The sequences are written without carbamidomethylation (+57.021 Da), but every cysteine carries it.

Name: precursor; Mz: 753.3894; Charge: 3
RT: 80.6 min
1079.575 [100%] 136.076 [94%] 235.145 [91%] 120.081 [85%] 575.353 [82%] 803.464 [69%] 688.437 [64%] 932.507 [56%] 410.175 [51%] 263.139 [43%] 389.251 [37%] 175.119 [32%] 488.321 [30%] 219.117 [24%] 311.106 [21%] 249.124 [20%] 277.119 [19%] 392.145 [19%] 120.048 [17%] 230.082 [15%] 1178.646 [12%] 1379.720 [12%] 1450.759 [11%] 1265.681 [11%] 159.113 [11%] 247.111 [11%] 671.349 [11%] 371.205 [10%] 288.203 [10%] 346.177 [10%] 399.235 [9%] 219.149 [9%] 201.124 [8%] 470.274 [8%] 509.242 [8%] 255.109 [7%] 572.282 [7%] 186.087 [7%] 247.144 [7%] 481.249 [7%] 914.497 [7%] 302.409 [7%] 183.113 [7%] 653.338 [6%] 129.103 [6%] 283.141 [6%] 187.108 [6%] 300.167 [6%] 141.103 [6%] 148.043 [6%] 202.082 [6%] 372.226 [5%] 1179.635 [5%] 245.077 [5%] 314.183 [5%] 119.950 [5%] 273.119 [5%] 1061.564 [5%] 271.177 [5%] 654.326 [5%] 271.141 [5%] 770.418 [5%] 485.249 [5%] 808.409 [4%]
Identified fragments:
- 175.12: y1
- 288.20: y2
- 389.25: y3
- 488.32: y4
- 575.35: y5
- 688.44: y6
- 803.46: y7
- 932.51: y8
- 1079.58: y9
- 1178.65: y10
- 1265.68: y11
- 1379.72: y12
- 1450.76: y13
- 263.14: b2
- 410.18: b3
- 509.24: b4
- 808.41: b6
- 271.18: y2-NH3
- 372.23: y3-NH3
- 914.50: y8-H2O
- 1061.56: y9-H2O
- 346.18: b3-CH4SO
- 235.15: a2
- 481.25: a4
- 159.11: int SV-CO
- 183.11: int LS-H2O
- 186.09: int AN
- 187.11: int SV
- 201.12: int LS
- 202.08: int NS
- 219.12: int M[+15.9949]V-CO
- 219.15: int VF-CO
- 245.08: int ED
- 247.11: int M[+15.9949]V
- 247.14: int VF
- 249.12: int FE-CO
- 255.11: int ANS-H2O
- 273.12: int ANS
- 277.12: int FE
- 300.17: int GK[+114.0429]
- 311.11: int YM[+15.9949]
- 314.18: int K[+114.0429]A
- 371.21: int GK[+114.0429]A
- 392.15: int FED
- 399.24: int VGK[+114.0429]
- 470.27: int VGK[+114.0429]A
- 485.25: int GK[+114.0429]AN
- 120.08: imm F
- 136.08: imm Y
Proposed sequence: VYM[+15.9949]VGK[+114.0429]ANSVFEDLSVTLR (near certain, 99%)
Formula: C99H160N26O32S; Mass error: +2.3 ppm; Bonds covered: 16 of 18; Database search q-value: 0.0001; Precursor neutral mass: 2257.146 Da; Residues whose order the peaks leave open: V1-Y2, G5-K6

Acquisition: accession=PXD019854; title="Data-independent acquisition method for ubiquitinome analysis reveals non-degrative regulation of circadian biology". The specimen is from Homo sapiens. Conditions of this sample: strain: U2OS; material: cells; treatment: MG132 (proteasome inhibitor); dose: 10 µM; time: 4 h; medium: DMEM with 10% fetal bovine serum; extract: diGly (K-ε-GG) antibody enrichment; fraction: pool P1. The peptides come from proteins digested with trypsin. Fragmentation by HCD; spectra measured on Q Exactive.